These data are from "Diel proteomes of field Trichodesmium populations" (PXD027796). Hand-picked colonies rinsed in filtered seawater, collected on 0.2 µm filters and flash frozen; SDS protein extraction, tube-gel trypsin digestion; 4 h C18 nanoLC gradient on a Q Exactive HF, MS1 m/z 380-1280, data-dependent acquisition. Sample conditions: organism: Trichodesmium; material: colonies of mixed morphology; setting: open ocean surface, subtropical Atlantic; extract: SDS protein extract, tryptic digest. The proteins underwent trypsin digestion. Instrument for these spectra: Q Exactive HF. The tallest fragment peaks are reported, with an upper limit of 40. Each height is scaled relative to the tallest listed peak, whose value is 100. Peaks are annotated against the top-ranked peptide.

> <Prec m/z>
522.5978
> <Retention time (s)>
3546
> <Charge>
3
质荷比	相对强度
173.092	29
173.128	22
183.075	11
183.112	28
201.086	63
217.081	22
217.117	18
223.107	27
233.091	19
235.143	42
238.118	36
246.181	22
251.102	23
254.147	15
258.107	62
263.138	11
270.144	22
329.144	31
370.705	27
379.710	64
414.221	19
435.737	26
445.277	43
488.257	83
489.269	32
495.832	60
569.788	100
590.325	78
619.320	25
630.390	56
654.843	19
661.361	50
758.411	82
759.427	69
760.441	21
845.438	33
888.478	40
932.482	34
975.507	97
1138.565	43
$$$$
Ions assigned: 173.092 = int(AE-CO), 183.075 = int(AE-H2O), 201.086 = int(AE), 217.081 = int(SE), 223.107 = int(YS-CO), 233.091 = int(YS-H2O), 235.143 = int(VY-CO), 246.181 = y2+, 251.102 = int(YS), 258.107 = b3+, 263.138 = int(VY), 329.144 = b4+, 435.737 = y8-H2O++, 445.277 = y4+, 488.257 = y9++, 569.788 = y10++, 619.320 = y11++, 630.390 = y6+, 654.843 = y12++, 759.427 = y7+, 888.478 = y8+, 975.507 = y9+, 1138.565 = y10+
Possible sequences:
  GAEAVYSEEGKAQVK (99%)
Elemental formula: C67H108N18O25 | Theoretical neutral mass: 1564.7733 Da | Error: -1.1 ppm | Cleavages seen: 9 of 14 | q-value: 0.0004 | Stretches of unproven order: G1-E3, G10-K11, A12-Q13, V14-K15
Probable co-eluting peptide: LSSPATLNSR [z=2] - 590.325 = y5+, 661.361 = y6+, 758.411 = y7+, 845.438 = y8+, 932.482 = y9+